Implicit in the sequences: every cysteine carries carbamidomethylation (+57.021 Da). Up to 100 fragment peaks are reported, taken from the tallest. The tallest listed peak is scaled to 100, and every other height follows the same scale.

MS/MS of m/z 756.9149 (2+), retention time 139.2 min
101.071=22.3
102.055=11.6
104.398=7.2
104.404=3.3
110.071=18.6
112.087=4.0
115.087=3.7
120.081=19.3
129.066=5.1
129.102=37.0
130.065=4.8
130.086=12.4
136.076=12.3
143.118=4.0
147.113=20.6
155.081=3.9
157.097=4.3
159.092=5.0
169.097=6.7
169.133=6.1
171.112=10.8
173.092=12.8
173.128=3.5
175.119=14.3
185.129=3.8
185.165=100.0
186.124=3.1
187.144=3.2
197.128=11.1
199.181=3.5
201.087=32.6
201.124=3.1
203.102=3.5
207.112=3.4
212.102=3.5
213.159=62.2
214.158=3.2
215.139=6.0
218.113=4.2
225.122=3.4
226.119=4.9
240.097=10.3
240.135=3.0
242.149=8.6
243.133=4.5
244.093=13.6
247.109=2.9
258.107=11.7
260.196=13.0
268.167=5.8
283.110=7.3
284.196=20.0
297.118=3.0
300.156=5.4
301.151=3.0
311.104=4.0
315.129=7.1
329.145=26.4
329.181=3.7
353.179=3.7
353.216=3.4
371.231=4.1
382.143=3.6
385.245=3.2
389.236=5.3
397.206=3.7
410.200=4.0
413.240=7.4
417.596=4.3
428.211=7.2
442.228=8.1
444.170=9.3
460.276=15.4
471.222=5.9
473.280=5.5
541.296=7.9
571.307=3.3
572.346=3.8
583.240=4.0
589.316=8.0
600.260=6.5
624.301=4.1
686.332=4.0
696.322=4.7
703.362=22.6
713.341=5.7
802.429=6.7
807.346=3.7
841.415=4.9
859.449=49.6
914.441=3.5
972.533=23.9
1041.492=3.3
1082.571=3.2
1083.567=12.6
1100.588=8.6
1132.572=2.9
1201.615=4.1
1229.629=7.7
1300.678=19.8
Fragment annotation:
* 185.165 = a2
* 213.159 = b2
* 859.449 = y8
* 129.102 = y1-H2O
* 201.087 = AE internal
* 329.145 = AEQ internal
* 972.533 = y9
* 703.362 = y6
* 101.071 = Q immonium
* 147.113 = y1
* 284.196 = b3
* 1300.678 = y12
* 460.276 = y4
* 244.093 = NE internal
* 260.196 = y2
* 173.092 = AE-CO internal
* 1083.567 = y10-NH3
* 130.086 = y1-NH3
* 258.107 = EQ internal
* 102.055 = E immonium
* 171.112 = VA internal
* 240.097 = EQ-H2O internal
* 444.170 = NEAE internal
* 242.149 = QL internal
* 1100.588 = y10
* 442.228 = AEQL internal
* 589.316 = y5
* 541.296 = b5
* 1229.629 = y11
* 413.240 = b4
* 428.211 = VAEQ internal
* 315.129 = NEA internal
* 802.429 = y7
* 215.139 = EI-CO internal
* 300.156 = VAE internal
* 389.236 = y3
* 243.133 = EI internal
* 157.097 = GV internal
* 371.231 = y3-H2O
* 143.118 = VA-CO internal
* 686.332 = y6-NH3
* 225.122 = EI-H2O internal
* 571.307 = y5-H2O
* 1082.571 = y10-H2O
* 385.245 = a4
* 297.118 = NEA-H2O internal
First choice: IVAEQLGVNEAEIK
Conf.: high
Next best: -
PTMs: none; Formula: C66H113N17O23; Species: Bordetella bronchiseptica; Neutral mass: 1511.815 Da

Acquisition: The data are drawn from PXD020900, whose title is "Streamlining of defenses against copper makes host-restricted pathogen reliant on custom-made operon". The biological source of the sample is Bordetella bronchiseptica. Conditions of this sample: material: cells; medium: Stainer-Scholte medium. Enzymatic digestion was performed using trypsin. Measured on Q Exactive.